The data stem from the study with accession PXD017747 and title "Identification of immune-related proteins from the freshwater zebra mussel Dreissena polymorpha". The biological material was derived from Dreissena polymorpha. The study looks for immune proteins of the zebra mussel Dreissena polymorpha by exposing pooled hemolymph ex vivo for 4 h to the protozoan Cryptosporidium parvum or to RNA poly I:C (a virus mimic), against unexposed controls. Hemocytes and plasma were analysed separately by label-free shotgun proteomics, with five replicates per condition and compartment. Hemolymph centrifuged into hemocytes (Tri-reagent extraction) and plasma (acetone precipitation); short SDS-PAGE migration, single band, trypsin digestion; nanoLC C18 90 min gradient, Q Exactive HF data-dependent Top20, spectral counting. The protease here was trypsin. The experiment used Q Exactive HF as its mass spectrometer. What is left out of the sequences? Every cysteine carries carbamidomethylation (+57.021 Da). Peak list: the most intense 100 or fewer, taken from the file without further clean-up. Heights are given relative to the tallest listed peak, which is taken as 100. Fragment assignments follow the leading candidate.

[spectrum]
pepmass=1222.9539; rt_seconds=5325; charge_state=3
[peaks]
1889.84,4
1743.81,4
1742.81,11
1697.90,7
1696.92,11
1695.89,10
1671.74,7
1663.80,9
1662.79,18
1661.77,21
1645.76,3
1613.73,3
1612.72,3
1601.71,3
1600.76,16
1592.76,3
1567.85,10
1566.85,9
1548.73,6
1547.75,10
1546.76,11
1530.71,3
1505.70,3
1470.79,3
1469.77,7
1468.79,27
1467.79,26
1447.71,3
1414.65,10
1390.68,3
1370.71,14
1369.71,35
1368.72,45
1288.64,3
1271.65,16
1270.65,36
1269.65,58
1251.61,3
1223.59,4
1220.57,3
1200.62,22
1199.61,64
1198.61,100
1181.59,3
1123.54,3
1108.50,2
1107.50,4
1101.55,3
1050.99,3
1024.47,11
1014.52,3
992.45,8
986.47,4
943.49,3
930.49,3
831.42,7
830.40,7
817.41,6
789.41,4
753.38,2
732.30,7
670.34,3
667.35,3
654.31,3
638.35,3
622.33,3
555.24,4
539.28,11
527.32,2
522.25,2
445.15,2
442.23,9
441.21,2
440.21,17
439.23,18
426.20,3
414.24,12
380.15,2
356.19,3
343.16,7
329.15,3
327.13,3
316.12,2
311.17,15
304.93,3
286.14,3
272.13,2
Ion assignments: 439.23 is y3 +YTR | 667.35 is y5 +LD | 830.40 is y6 +Y | 943.49 is y7 +I | 1014.52 is y8 +A | 1101.55 is y9 +S | 1198.61 is y10 +P | 1269.65 is y11 +A | 1368.72 is y12 +V | 1467.79 is y13 +V | 1566.85 is y14 +V | 1695.89 is y15 +E | 272.13 is b3 +GVD | 329.15 is b4 +G | 442.23 is b5 +I | 670.34 is b7 +ID | 817.41 is b8 +F | 930.49 is b9 +I | 1447.71 is b13 | 1546.76 is b14 +V | 1661.77 is b15 +D | 986.47 is b18^2 +PNV | 1050.99 is b19^2 +E | 1181.59 is y10-17 | 414.24 is a5 | 789.41 is a8 | 286.14 is int(DGI) | 311.17 is int(PNV) | 327.13 is int(DPN) | 343.16 is int(NVE) | 426.20 is int(VDPN) | 440.21 is int(PNVE) | 539.28 is int(PNVEV) | 638.35 is int(PNVEVV) | 1199.61 is y10 iso1 | 1200.62 is y10 iso2 | 1270.65 is y11 iso1 | 1271.65 is y11 iso2 | 1369.71 is y12 iso1 | 1370.71 is y12 iso2 | 1468.79 is y13 iso1 | 1547.75 is b14 iso1 | 1567.85 is y14 iso1
First choice: GVDGIIDFINKDCVDPNVEVVVAPSAIYLDYTR (0.99)
PTMs: only the fixed ones
Chemical formula: C164H256N40O53S
Theoretical neutral mass: 3665.8287 Da
Explained intensity: 75%
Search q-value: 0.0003
Protein's organism: Dreissena polymorpha
Observed mass: 3665.840 Da
Order not fixed by the main ion series: G1-D3, I6-D7, N10-C13, P16-V18, L29-D30, Y31-R33